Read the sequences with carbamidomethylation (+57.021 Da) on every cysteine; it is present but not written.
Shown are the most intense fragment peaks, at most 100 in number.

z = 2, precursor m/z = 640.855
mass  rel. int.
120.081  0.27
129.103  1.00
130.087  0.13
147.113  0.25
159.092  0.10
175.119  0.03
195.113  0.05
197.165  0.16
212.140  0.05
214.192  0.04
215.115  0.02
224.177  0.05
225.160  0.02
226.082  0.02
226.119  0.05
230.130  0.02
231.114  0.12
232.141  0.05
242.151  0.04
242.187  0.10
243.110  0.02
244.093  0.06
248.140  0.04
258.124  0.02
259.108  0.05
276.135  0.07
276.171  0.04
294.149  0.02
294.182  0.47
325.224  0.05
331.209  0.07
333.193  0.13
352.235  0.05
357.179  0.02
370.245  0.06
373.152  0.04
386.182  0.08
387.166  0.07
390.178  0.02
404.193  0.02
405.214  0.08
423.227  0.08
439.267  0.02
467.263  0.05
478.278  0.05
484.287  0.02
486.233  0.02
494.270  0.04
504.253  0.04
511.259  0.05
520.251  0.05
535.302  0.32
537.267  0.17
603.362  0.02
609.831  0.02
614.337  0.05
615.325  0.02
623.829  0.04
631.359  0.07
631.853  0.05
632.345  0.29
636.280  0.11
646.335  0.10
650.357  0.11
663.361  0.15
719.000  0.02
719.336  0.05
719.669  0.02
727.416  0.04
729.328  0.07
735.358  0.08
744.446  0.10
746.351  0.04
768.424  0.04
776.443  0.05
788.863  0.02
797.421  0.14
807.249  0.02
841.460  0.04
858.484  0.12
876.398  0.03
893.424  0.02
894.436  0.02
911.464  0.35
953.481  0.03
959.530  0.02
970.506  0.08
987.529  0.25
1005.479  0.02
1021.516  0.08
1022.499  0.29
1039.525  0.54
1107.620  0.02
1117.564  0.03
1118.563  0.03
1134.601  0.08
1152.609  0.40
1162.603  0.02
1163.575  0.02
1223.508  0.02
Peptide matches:
1. KIQNFLNEFK: 0.99
Formula: C60H93N15O16
Intensity explained: 69%
Cleavages seen: 9 of 9
From protein: Uncharacterized protein CXorf38 (CXorf38, Q8TB03)
Neutral mass: 1279.695 Da
Peaks accounted for:
y1-H2O: 129.103
y8: 1039.525
y2: 294.182
y9: 1152.609
y7: 911.464
prec-NH3^2: 632.345
y8-NH3: 1022.499
imm. F: 120.081
b8: 987.529
y1: 147.113
y4: 537.267
y6: 797.421
y1-NH3: 130.087
b7: 858.484
y5: 650.357
b6: 744.446
b2: 242.187
y8-H2O: 1021.516
b9: 1134.601
y3: 423.227
b8-NH3: 970.506
y3-H2O: 405.214
b5: 631.359
b3: 370.245
int NE: 244.093
b3-H2O: 352.235
b4-NH3: 467.263
prec-H2O^2: 631.853
b5-NH3: 614.337
y8-H2O^2: 511.259
b2-H2O: 224.177
b6-NH3: 727.416
y2-H2O: 276.171
b7-NH3: 841.460
a2: 214.192
int IQ: 242.151
b8^2: 494.270
b9-NH3 isotope: 1118.563
b9-NH3: 1117.564
a8: 959.530
int QNF: 390.178
int NE-H2O: 226.082
int LNE: 357.179
y7-NH3: 894.436
b2-NH3: 225.160
int QN-CO: 215.115
int QN: 243.110
a5: 603.362
b4: 484.287

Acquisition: Taxon: Homo sapiens. Ions fragmented via HCD.